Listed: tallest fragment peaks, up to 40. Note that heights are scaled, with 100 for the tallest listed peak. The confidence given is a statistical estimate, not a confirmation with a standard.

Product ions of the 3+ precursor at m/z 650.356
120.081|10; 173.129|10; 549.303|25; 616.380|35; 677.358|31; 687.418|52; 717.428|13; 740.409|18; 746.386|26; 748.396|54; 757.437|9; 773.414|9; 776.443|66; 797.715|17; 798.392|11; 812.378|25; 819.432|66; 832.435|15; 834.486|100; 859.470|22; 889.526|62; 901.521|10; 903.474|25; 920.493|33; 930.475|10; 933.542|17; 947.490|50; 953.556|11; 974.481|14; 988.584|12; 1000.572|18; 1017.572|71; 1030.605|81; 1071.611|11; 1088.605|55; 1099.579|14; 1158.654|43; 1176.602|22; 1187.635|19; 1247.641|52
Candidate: SIAALFVASAAQAAQSSSLR, probability 90%
Modifications: none
Formula: C84H141N25O28
Calculated mass: 1948.0378 Da
Explained intensity: 27%
Bond coverage: 7 of 19
Measured neutral mass: 1948.046 Da
Annotated peaks: 549.303 [y5]; 677.358 [y6]; 748.396 [y7]; 819.432 [y8]; 947.490 [y9]; 1176.602 [y12]; 1247.641 [y13]; 930.475 [y9-NH3]; 173.129 [a2]; 120.081 [imm(F)]

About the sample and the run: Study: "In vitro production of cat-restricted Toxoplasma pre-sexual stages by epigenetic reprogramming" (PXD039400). Species in the dataset: Homo sapiens and Toxoplasma gondii RH. Experimental condition: strain: RH AP2XII-1 mAID / AP2XI-2 mAID; material: infected human foreskin fibroblast cells; genotype: AP2XII-1 and AP2XI-2 conditional double knockdown (auxin-inducible degron); treatment: indole-3-acetic acid (AP2 depletion); time: 48 h; medium: DMEM with 10% fetal bovine serum. Proteolysis: trypsin. The peptides were measured on Q Exactive HF.